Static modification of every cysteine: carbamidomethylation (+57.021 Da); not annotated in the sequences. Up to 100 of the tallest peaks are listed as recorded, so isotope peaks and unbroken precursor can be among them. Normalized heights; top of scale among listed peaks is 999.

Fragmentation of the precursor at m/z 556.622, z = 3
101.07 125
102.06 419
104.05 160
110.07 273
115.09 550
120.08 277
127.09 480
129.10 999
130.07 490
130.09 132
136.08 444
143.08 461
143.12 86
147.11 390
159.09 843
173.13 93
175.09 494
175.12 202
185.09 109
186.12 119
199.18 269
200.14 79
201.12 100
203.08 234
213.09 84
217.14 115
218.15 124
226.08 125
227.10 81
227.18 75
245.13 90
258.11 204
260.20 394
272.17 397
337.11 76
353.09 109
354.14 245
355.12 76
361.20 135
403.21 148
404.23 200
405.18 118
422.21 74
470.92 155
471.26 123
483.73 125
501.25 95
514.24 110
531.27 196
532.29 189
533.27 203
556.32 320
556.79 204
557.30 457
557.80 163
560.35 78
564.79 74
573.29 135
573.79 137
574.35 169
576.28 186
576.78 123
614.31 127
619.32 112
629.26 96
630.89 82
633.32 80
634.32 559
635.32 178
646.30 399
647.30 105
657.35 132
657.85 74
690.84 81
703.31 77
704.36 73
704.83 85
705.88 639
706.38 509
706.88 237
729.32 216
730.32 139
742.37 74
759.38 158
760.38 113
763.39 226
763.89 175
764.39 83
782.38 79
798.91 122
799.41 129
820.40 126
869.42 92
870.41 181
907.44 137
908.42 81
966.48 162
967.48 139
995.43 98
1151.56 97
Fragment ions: 147.11 y1 +K | 260.20 y2 +I | 657.35 y10^2+ | 705.88 y11^2+ +P | 470.92 y11^3+ | 763.39 y12^2+ +D | 798.91 y13^2+ +A | 143.08 b2 +AA | 258.11 b3 +D | 704.83 b12^2+ | 129.10 y1-H2O | 130.09 y1-NH3 | 115.09 a2 | 120.08 F immonium | 136.08 Y immonium | 159.09 W immonium | 471.26 y11^3+ isotope | 657.85 y10^2+ isotope | 706.38 y11^2+ isotope | 706.88 y11^2+ 2nd isotope | 763.89 y12^2+ isotope | 764.39 y12^2+ 2nd isotope | 799.41 y13^2+ isotope
Assignment: AADPFAKKDWYDIK
Probability: 99%
Modified residues: none; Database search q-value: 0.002; Residues the ladder does not order: F5-D12
Further peaks fit a co-eluting peptide: AMETGKDGKEAAESWTEWAK, 4+, precursor 557.01. Ions: 203.08 b2 | 218.15 y2 | 404.23 y3 | 533.27 y4 | 634.32 y5 | 820.40 y6 | 907.44 y7

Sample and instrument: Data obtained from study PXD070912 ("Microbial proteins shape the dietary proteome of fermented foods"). The sample: material: tempeh; extract: SDS lysate, S-Trap tryptic peptides. The protein sample was treated with trypsin for digestion. Fragment spectra were generated by HCD and measured on Orbitrap Exploris 480.